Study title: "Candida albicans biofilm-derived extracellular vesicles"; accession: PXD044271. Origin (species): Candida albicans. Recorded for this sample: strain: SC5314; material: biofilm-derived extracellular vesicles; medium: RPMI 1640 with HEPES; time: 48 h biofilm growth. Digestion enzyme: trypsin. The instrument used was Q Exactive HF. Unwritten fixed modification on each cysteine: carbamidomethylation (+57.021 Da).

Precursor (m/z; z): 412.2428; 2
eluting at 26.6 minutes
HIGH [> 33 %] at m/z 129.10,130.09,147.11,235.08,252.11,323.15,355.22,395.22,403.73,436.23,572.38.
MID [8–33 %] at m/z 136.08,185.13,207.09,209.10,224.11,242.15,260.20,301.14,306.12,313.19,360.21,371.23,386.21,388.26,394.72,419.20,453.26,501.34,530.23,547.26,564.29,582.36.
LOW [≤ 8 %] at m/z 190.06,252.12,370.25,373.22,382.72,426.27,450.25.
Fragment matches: 129.10: y1-H2O, 130.09: y1-NH3, 147.11: y1, 185.13: AI internal, 209.10: HA internal, 224.11: a2, 235.08: b2-NH3, 242.15: IQ internal, 252.11: b2, 260.20: y2, 306.12: b3-NH3, 313.19: AIQ internal, 323.15: b3, 355.22: y6++, 370.25: y3-H2O, 371.23: y3-NH3, 388.26: y3, 403.73: prec-NH3++, 419.20: b4-NH3, 426.27: AIQI internal, 436.23: b4, 450.25: HAIQ internal, 501.34: y4, 547.26: b5-NH3, 564.29: b5, 572.38: y5
Proposed sequence: NHAIQIK (99%)
Modifications: none; Formula: C36H62N12O10; Monoisotopic mass: 822.4712 Da; Share of listed intensity explained: 80%; Bonds covered: 6 of 6; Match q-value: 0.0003; Organism: Candida albicans; Stretches of unproven order: none